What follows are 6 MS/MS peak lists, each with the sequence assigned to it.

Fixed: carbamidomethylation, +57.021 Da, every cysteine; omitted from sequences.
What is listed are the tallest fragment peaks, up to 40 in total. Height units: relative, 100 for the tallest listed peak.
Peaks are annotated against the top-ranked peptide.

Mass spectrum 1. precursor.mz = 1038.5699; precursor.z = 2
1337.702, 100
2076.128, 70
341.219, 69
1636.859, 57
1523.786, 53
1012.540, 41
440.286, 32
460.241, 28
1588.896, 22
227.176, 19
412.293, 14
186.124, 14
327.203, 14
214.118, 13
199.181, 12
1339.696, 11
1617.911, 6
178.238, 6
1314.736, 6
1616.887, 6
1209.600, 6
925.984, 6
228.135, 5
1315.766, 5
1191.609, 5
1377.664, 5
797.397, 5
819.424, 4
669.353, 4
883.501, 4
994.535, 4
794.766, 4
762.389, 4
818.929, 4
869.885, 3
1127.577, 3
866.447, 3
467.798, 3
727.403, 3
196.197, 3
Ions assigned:
186.124 internal-NV-28
199.181 a2
214.118 internal-NV
227.176 b2
228.135 internal-IN
327.203 internal-INV
341.219 b3
412.293 a4
440.286 b4
460.241 y4
669.353 y12^2
727.403 y7
762.389 y14^2
818.929 y15^2
819.424 y15^2 13C
883.501 y8
994.535 y9-18
1012.540 y9
1127.577 y10
1337.702 y12
1523.786 y14
1616.887 b15
1636.859 y15
2076.128 parent
Best hit: IINVIGEPIDERGPIPTDK (prob. 99%)
PTMs: none
Calculated mass: 2075.1263 Da

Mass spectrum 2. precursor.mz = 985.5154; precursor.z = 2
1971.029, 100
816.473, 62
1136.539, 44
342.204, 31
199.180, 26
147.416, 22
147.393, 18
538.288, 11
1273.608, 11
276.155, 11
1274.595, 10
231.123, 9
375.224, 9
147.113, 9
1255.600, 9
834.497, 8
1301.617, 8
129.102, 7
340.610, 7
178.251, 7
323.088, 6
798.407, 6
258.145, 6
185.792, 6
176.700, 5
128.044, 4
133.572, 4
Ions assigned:
129.102 y1-18
147.113 y1
199.180 a2
258.145 y2-18
276.155 y2
342.204 b3
375.224 y3
538.288 y4
798.407 b14^2
816.473 b7-18
1136.539 y10
1255.600 y11-18
1273.608 y11
Best hit: IIDINKHPDADSLYVEK (prob. 90%)
PTMs: none
Calculated mass: 1969.0157 Da

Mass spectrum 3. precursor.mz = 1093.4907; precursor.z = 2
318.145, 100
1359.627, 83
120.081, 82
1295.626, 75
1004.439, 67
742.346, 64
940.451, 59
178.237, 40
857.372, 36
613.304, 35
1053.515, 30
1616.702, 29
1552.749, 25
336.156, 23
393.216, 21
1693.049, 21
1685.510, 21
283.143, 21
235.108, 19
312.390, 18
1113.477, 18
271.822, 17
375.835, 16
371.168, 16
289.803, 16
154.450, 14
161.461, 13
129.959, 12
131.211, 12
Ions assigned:
120.081 imm(F)
235.108 internal-SF
318.145 b3-18
336.156 b3
371.168 internal-QGGQ
393.216 y3
613.304 y5
742.346 y6
857.372 y7
1004.439 y8
1295.626 y12-64
1359.627 y12
Best hit: TSFYAEQGGQIFDEGYM[Oxidation]VK (prob. 90%)
PTMs: oxidation on M17
Calculated mass: 2184.9674 Da

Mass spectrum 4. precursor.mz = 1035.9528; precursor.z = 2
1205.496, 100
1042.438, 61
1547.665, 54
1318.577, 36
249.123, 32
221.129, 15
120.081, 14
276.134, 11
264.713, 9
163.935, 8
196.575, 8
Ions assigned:
120.081 imm(F)
221.129 a2
249.123 b2
276.134 internal-FQ
1042.438 y8
1205.496 y9
1318.577 y10
1547.665 y12
Best hit: TFFQNDIYGNYECFPR (prob. 90%)
PTMs: only the fixed ones
Calculated mass: 2069.8942 Da

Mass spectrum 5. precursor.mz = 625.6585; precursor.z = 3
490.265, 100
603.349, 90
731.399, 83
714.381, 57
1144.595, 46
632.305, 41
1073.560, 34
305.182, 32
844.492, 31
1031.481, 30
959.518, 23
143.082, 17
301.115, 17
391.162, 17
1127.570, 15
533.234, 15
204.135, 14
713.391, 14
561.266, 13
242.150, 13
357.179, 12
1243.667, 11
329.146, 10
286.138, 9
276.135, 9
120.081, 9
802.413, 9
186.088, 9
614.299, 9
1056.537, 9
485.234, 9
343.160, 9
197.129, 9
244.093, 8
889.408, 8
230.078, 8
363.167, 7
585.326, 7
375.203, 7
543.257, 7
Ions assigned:
120.081 imm(F)
143.082 b2
186.088 internal-AN
204.135 y2
230.078 internal-ND
242.150 b3
244.093 internal-DAG
276.135 internal-AGF
301.115 internal-AND
305.182 y3
343.160 internal-NDL
357.179 b4
375.203 internal-AGFV
391.162 internal-DAGF
485.234 b6
490.265 y5
603.349 y6
614.299 b7-18
632.305 b7
713.391 y7-18
714.381 y7-17
731.399 y7
802.413 b9
844.492 y8
959.518 y9
1031.481 b11
1056.537 y10-17
1073.560 y10
1127.570 y11-17
1144.595 y11
1243.667 y12
Best hit: AAVDAGFVANDLQIGQTGK (prob. 99%)
PTMs: none
Calculated mass: 1873.9534 Da

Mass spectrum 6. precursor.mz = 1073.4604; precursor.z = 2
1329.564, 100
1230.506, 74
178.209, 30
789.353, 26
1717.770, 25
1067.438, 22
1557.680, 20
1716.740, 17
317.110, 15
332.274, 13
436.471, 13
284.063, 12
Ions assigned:
317.110 b3
789.353 y7
1067.438 y9
1230.506 y10
1329.564 y11
1716.740 y15
Best hit: SDNLCGGIVYYDGQQDDAR (prob. 90%)
PTMs: only the fixed ones
Calculated mass: 2144.9069 Da

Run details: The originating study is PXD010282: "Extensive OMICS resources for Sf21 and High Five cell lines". Species in the dataset: Spodoptera frugiperda and Trichoplusia ni. The proteins were cleaved with trypsin. Fragment m/z values are singly charged equivalents where a charge could be assigned, and as recorded otherwise.